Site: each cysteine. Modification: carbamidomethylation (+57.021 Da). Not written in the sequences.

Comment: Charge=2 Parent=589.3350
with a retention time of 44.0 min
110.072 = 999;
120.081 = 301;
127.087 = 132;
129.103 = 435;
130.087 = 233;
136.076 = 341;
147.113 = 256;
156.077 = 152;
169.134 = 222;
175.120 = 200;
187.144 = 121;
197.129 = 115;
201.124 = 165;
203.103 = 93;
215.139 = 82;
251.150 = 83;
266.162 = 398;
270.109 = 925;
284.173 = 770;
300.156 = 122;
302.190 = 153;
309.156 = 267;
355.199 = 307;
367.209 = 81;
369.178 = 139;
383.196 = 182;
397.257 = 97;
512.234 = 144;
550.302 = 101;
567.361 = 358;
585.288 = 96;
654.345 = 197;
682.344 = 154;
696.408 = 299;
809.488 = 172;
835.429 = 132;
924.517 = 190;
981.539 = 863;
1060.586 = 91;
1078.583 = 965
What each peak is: {"147.113": "y1", "284.173": "y2", "397.257": "y3", "567.361": "y5", "696.408": "y6", "809.488": "y7", "924.517": "y8", "981.539": "y9", "1078.583": "y10", "197.129": "b2", "369.178": "b4", "129.103": "y1-H2O", "130.087": "y1-NH3", "266.162": "y2-H2O", "1060.586": "y10-H2O", "169.134": "a2", "251.150": "internal-IH", "270.109": "internal-PGD", "300.156": "internal-IEG", "383.196": "internal-PGDI", "512.234": "internal-PGDIE", "110.072": "immonium H"}
Peptide candidates:
1. VPGDIEGLIHK (near certain, 99%)
Modified residues: none | Elemental formula: C53H88N14O16 | Mass error: +4.4 ppm | Intensity explained: 72% | Cleavages seen: 9 of 10 | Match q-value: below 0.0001 | Order taken from the database: G7-L8

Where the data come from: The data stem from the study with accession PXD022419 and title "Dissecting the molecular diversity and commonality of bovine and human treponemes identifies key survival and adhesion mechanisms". Recorded for this sample: material: cell pellet. The digestion used trypsin. The spectra were recorded on Q Exactive.